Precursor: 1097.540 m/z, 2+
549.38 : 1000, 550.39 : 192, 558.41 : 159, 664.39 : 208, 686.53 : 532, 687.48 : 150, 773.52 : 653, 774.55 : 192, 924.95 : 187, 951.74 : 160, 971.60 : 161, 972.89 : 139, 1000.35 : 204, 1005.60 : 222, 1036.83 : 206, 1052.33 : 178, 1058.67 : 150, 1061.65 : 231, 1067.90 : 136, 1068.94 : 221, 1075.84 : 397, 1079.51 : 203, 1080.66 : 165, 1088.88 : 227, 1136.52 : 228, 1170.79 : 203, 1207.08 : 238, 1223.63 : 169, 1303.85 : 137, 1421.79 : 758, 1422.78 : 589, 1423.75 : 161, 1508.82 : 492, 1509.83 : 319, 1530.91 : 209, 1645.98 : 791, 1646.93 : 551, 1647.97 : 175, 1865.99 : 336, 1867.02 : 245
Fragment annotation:
m/z 549.38: y4
m/z 664.39: y5
m/z 1005.60: y8
m/z 1136.52: y9
m/z 1223.63: y10
m/z 1421.79: y12
m/z 1508.82: y13
m/z 1865.99: y16
m/z 558.41: b3
m/z 686.53: b4
m/z 773.52: b5
m/z 971.60: b7
m/z 1058.67: b8
m/z 1303.85: b10
m/z 1530.91: b12
m/z 1645.98: b13
m/z 1088.88: precursor-H2O++
m/z 550.39: y4 13C
m/z 687.48: b4 13C
m/z 774.55: b5 13C
m/z 1422.78: y12 13C
m/z 1509.83: y13 13C
m/z 1646.93: b13 13C
m/z 1867.02: y16 13C
Best candidate: [TMT6plex]-VTQQSPTSMNQVN[Deamidated]LTC[Carbamidomethyl]R
How sure: 99%
PTMs: a TMT 6/10/11-plex tag on the N-terminus, deamidation on N13 and carbamidomethylation on C16
Share of listed intensity explained: 73%
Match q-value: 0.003
Neutral mass: 2193.065 Da
Order not fixed by the main ion series: T2-Q3, P6-T7, Q11-V12, L14-R17

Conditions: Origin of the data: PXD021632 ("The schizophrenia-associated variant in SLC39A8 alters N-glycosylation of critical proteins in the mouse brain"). The sample: organism: Mus musculus; material: cerebral cortex; time: adult; extract: N-glycopeptides (HILIC and multi-lectin enrichment, PNGase F deglycosylated); fraction: 8. The sample was digested using trypsin. Fragmentation by CID; spectra measured on Orbitrap Fusion Lumos. Fragment m/z values are accurate only to about 0.5.